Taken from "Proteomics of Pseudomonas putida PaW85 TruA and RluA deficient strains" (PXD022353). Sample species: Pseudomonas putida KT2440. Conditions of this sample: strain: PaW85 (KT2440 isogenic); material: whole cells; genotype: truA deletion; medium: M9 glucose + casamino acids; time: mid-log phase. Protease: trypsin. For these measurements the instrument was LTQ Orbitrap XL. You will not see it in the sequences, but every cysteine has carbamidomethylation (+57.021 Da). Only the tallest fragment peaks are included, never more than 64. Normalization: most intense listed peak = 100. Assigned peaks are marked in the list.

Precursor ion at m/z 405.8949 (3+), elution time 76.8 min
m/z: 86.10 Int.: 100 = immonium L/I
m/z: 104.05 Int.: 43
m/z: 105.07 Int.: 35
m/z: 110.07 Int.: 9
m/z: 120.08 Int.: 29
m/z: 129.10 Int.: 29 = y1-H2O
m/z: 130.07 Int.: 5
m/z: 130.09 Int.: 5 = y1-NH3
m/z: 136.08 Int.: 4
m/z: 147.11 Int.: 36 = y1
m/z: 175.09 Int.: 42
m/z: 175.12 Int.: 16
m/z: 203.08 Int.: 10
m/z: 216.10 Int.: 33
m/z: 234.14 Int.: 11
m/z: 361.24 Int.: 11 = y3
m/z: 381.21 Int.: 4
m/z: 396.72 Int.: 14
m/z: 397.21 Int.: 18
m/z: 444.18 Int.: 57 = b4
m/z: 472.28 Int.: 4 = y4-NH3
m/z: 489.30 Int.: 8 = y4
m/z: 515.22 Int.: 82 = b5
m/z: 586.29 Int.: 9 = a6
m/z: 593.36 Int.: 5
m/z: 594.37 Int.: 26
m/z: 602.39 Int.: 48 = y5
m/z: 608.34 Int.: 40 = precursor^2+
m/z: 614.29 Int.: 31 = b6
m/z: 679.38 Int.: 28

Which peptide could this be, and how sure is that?
#1 RDGDAVIQTLK (0.99)

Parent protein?
Thiamine triphosphatase (ygiF, Q88CJ4), residues 61 to 71.

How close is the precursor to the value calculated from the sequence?
The mass error is +0.8 ppm, as the calculated m/z is 405.8946.